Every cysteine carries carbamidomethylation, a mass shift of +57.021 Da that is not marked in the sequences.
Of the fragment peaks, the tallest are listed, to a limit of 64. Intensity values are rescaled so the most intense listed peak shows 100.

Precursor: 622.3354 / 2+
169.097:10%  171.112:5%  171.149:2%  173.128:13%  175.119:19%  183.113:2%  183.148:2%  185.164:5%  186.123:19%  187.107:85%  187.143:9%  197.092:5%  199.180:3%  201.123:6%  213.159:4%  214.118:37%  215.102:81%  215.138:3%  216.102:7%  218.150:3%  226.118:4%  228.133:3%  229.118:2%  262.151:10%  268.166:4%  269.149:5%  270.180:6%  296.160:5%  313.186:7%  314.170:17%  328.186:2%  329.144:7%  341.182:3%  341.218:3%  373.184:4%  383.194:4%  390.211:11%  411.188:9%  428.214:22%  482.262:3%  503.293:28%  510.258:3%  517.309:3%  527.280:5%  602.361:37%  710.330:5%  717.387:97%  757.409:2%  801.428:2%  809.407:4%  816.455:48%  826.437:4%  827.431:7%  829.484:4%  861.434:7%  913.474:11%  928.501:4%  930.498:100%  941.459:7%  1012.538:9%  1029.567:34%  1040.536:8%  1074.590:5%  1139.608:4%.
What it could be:
#1 DVVNVDVLQSR, near certain
PTMs: none | Molecular formula: C52H90N16O19 | Theoretical neutral mass: 1242.6568 Da | Mass error: -0.5 ppm | Cleavages seen: 9 of 10 | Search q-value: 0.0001 | Residues whose order the peaks leave open: D1-V2
Matched peaks:
169.097:10%(unknown)  171.112:5%(unknown)  171.149:2%(unknown)  173.128:13%(unknown)  175.119:19%(y1)  183.113:2%(unknown)  183.148:2%(unknown)  185.164:5%(VL-28 internal)  186.123:19%(VN-28 internal)  187.107:85%(a2)  187.143:9%(unknown)  197.092:5%(b2-18)  199.180:3%(unknown)  201.123:6%(unknown)  213.159:4%(VL internal)  214.118:37%(VN internal)  215.102:81%(b2)  215.138:3%(unknown)  216.102:7%(unknown)  218.150:3%(unknown)  226.118:4%(unknown)  228.133:3%(unknown)  229.118:2%(unknown)  262.151:10%(y2)  268.166:4%(unknown)  269.149:5%(unknown)  270.180:6%(unknown)  296.160:5%(b3-18)  313.186:7%(VVN internal)  314.170:17%(b3)  328.186:2%(DVL internal)  329.144:7%(NVD internal)  341.182:3%(unknown)  341.218:3%(VLQ internal)  373.184:4%(y3-17)  383.194:4%(unknown)  390.211:11%(y3)  411.188:9%(b4-17)  428.214:22%(b4)  482.262:3%(unknown)  503.293:28%(y4)  510.258:3%(b5-17)  517.309:3%(unknown)  527.280:5%(b5)  602.361:37%(y5)  710.330:5%(unknown)  717.387:97%(y6)  757.409:2%(unknown)  801.428:2%(unknown)  809.407:4%(unknown)  816.455:48%(y7)  826.437:4%(unknown)  827.431:7%(unknown)  829.484:4%(unknown)  861.434:7%(unknown)  913.474:11%(y8-17)  928.501:4%(unknown)  930.498:100%(y8)  941.459:7%(unknown)  1012.538:9%(y9-17)  1029.567:34%(y9)  1040.536:8%(unknown)  1074.590:5%(unknown)  1139.608:4%(unknown).

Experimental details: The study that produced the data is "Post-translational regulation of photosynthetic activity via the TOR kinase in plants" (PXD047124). In terms of species, the sample is from Nicotiana benthamiana. Sample conditions: material: leaf; treatment: biotin labelling; time: 2 h; extract: streptavidin enrichment of biotinylated proteins. Digested with trypsin. Acquisition details: instrument Q Exactive, fragmentation HCD.